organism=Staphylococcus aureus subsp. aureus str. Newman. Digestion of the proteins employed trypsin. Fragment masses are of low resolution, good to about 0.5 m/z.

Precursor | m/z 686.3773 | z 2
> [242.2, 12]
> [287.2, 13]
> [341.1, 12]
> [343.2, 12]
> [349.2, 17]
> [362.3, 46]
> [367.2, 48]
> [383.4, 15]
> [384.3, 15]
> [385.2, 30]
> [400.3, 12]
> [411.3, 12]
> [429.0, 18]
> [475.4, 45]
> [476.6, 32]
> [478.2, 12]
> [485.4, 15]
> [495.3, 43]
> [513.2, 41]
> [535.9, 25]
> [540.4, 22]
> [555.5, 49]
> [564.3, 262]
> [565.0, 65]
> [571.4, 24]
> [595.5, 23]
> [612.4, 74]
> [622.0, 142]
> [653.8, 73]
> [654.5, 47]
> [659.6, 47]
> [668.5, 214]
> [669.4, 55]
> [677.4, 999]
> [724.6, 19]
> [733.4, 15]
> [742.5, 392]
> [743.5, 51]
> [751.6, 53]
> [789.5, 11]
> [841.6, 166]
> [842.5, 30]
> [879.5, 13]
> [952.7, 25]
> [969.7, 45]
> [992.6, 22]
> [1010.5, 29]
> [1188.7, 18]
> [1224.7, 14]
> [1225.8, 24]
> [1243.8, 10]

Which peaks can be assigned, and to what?
677.4: precursor-H2O++; 742.5: y7; 564.3: y11++; 668.5: y6-NH3; 841.6: y8; 622.0: y12++; 612.4: b6-H2O; 743.5: y7 13C; 555.5: y11-H2O++; 362.3: y3; 475.4: y4; 969.7: y9; 513.2: b5-H2O; 385.2: b4-H2O; 842.5: y8 13C; 1010.5: b10; 535.9: y10++; 952.7: y9-NH3; 571.4: y5-NH3; 992.6: b10-H2O; 879.5: b9-H2O

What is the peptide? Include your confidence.
EDGTQVGPIISKK (almost certain)

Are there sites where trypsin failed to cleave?
Uncut after K12; total 1.